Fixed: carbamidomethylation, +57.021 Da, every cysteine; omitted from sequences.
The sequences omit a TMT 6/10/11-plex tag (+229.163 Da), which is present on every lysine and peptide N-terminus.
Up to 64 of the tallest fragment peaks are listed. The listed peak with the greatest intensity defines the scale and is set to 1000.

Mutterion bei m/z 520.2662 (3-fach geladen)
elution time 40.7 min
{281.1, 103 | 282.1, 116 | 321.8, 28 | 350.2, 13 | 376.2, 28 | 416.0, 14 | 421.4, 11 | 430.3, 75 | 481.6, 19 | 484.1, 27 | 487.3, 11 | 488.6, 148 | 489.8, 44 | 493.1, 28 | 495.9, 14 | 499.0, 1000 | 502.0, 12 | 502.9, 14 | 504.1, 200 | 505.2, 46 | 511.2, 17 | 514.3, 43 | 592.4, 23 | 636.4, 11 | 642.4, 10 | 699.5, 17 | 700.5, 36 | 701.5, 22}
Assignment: M[Oxidation]VSHCGHEK - high
Formula: C59[13C]8H109N17[15N]2O19S2
Calculated mass: 1557.7798 Da
Intensity explained: 62%
From protein: Galectin-3-binding protein (Lgals3bp, O70513)
Protein's organism: Rattus norvegicus
Neutral mass: 1557.777 Da
Residues the ladder does not order: M1-S3, C5-G6, H7-E8
What each peak is:
376.2  y1 +K
321.8  y3 2+ +HE
430.3  y5 2+ +CG
499.0  y6 2+ +H
282.1  b3 2+ +M[Oxidation]VS
700.5  b4 +H
489.8  y6-H2O 2+

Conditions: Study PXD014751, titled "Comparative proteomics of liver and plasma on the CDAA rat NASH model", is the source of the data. Material from Rattus norvegicus was analysed. Conditions of this sample: strain: Han Wistar (RjHan:WI); time: 12 weeks on diet; diet: CDAA and CSAA animals mixed in one TMT plex. Protein digestion was performed with trypsin. Acquired on Orbitrap Fusion Lumos with CID. The fragment scans are low resolution (about ±0.5 m/z).